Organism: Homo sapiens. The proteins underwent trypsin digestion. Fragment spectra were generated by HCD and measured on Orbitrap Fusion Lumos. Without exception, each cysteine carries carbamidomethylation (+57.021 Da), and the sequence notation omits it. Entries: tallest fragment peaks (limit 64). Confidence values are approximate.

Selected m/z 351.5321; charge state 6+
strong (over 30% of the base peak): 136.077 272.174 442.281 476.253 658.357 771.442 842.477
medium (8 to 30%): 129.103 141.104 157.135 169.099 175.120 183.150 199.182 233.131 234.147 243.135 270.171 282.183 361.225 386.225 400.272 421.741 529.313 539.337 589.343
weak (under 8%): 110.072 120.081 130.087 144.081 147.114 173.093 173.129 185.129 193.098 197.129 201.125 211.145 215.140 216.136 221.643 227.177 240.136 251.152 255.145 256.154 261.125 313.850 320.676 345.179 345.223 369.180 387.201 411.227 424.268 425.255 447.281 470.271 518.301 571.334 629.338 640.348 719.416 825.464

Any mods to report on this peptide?
No, none.

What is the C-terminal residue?
Arginine (R).

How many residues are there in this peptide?
The peptide has 18 residues.

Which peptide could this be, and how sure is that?
LAYGIYKQDLPALEEKPR
Probability correct: 99%

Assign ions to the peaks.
{"175.120": "y1 +R", "272.174": "y2 +P", "400.272": "y3 +K", "529.313": "y4 +E", "658.357": "y5 +E", "771.442": "y6 +L", "386.225": "y6 2+", "842.477": "y7 +A", "421.741": "y7 2+", "470.271": "y8 2+ +P", "313.850": "y8 3+", "185.129": "b2 +LA", "518.301": "b5 +YGI", "255.145": "y2-NH3", "256.154": "y4-H2O 2+", "640.348": "y5-H2O", "320.676": "y5-H2O 2+", "157.135": "a2", "282.183": "internal-LPA", "411.227": "internal-PALE", "136.077": "Y immonium"}

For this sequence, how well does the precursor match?
That is an error of +5.9 ppm, since the calculated m/z is 351.5300.

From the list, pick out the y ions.
y1, y2, y3, y4, y5, y6, y7 and y8.